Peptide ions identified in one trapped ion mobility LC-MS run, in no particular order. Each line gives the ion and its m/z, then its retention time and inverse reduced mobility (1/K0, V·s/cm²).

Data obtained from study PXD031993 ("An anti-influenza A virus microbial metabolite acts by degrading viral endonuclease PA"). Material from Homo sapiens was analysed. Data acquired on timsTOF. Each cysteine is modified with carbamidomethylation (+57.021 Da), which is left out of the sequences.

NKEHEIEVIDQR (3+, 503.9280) RT 13.4 min; 1/K0 = 0.761
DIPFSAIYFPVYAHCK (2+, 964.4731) RT 77.4 min; 1/K0 = 1.232
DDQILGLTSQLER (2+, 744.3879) RT 60.7 min; 1/K0 = 1.024
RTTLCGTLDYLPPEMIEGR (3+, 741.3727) RT 62.6 min; 1/K0 = 0.909
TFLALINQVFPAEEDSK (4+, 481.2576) RT 42.2 min; 1/K0 = 0.776
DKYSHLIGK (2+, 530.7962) RT 12.8 min; 1/K0 = 0.884
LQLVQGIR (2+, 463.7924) RT 37.3 min; 1/K0 = 0.829
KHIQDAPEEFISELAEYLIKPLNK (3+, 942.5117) RT 88.6 min; 1/K0 = 1.129
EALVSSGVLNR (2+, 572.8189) RT 33.1 min; 1/K0 = 0.912
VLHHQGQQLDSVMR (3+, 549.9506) RT 14.2 min; 1/K0 = 0.804
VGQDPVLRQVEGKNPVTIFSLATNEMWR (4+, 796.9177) RT 79.9 min; 1/K0 = 0.906
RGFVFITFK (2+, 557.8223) RT 56.4 min; 1/K0 = 0.895
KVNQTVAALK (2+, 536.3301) RT 10.7 min; 1/K0 = 0.891
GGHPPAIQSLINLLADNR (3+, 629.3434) RT 80.0 min; 1/K0 = 0.857
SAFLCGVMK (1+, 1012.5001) RT 43.1 min; 1/K0 = 1.277
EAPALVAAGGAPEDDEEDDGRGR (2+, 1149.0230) RT 26.7 min; 1/K0 = 1.297
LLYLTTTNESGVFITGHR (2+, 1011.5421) RT 58.7 min; 1/K0 = 1.256
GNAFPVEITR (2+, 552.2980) RT 41.3 min; 1/K0 = 0.872
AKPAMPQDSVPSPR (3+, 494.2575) RT 18.4 min; 1/K0 = 0.815
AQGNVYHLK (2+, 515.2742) RT 9.9 min; 1/K0 = 0.892
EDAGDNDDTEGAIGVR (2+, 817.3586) RT 19.7 min; 1/K0 = 1.035
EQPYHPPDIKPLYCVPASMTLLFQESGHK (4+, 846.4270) RT 74.4 min; 1/K0 = 1.071
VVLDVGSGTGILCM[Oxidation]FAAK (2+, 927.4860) RT 73.4 min; 1/K0 = 1.139
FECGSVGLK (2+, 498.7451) RT 23.3 min; 1/K0 = 0.849
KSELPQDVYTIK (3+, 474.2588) RT 31.7 min; 1/K0 = 0.795
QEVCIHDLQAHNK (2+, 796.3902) RT 13.8 min; 1/K0 = 1.050
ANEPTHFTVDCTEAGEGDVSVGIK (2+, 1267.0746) RT 41.4 min; 1/K0 = 1.296
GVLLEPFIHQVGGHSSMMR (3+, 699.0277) RT 55.5 min; 1/K0 = 0.977
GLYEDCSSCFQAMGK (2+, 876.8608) RT 39.3 min; 1/K0 = 1.099
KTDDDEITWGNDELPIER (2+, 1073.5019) RT 52.7 min; 1/K0 = 1.197